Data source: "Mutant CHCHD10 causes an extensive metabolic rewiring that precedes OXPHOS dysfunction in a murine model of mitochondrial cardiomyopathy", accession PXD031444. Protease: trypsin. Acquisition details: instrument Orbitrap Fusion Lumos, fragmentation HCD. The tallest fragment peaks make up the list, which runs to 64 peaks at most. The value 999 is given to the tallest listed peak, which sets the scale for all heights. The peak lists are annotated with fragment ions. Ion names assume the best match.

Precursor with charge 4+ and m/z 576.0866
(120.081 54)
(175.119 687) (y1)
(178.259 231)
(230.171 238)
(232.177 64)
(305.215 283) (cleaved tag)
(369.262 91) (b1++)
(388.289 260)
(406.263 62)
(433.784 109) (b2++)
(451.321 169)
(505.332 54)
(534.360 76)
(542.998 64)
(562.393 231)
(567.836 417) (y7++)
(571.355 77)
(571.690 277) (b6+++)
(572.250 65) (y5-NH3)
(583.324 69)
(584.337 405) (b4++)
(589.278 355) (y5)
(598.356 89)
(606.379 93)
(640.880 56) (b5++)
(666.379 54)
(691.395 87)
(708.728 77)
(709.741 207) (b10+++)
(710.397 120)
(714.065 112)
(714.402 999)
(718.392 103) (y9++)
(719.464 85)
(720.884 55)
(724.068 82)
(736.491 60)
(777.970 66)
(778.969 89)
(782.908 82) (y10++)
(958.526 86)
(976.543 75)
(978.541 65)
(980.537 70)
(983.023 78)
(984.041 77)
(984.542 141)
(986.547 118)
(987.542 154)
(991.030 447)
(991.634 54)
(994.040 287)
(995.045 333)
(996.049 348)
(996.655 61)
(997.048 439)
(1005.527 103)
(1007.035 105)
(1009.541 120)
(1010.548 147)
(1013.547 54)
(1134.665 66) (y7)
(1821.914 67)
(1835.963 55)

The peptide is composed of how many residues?
It contains 11 residues.

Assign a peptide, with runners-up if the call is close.
(tmtpro)-K(tmtpro)EWDLK(tmtpro)PMADR [0.99]